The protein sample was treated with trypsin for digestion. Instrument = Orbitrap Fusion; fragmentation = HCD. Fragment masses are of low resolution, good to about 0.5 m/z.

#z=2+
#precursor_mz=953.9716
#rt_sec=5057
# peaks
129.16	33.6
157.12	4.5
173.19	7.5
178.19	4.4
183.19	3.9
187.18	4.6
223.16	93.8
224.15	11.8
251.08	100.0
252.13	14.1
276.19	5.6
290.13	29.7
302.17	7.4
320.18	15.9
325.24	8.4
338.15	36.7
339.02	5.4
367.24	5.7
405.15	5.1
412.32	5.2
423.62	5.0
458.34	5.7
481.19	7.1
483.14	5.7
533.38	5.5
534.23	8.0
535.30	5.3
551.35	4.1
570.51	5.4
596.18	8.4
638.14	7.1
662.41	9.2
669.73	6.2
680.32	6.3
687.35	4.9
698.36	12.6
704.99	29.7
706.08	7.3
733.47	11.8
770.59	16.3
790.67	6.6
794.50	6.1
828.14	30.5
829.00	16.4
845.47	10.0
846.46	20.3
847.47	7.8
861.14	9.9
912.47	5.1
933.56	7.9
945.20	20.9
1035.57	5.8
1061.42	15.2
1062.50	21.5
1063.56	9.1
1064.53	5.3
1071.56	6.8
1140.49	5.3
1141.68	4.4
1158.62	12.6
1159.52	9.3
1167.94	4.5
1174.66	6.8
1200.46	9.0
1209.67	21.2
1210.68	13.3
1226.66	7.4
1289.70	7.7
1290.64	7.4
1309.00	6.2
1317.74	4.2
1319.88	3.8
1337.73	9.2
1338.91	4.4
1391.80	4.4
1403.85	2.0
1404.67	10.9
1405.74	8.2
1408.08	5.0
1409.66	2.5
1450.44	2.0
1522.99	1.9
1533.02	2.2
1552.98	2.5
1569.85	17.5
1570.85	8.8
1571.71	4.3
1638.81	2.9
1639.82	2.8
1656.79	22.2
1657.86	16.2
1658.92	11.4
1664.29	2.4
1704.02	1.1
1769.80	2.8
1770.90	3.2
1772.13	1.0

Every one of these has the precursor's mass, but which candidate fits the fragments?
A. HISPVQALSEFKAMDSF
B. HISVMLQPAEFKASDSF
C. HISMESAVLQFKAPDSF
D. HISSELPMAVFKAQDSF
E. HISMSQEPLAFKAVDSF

Answer: A, HISPVQALSEFKAMDSF. Matching b and y ions: 25 for A, 9 for B, 8 for C, 10 for D and 8 for E.

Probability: 0.99
Fragment annotation: b2 at 251.08; a2 at 223.16; b3 at 338.15; b15²⁺ at 828.14; b13²⁺ at 704.99; y15 at 1656.79; b10 at 1062.50; b11 at 1209.67; p-H2O²⁺ at 945.20; b8 at 846.46; y14 at 1569.85; b14²⁺ at 770.59; y15 13C at 1657.86; b3-H2O at 320.18; y9 at 1061.42; b11 13C at 1210.68; y6 at 698.36; b7 at 733.47; y7 at 845.47; b6 at 662.41; b12 at 1337.73; b10 13C at 1063.56; y14 13C at 1570.85; b5 at 534.23; b9 at 933.56; b8 13C at 847.47; y4-H2O at 481.19; y10 at 1174.66; y6-H2O at 680.32; y12²⁺ at 687.35; b12 13C at 1338.91; b13-NH3 at 1391.80; y16 13C at 1770.90; y15-H2O at 1638.81; y16 at 1769.80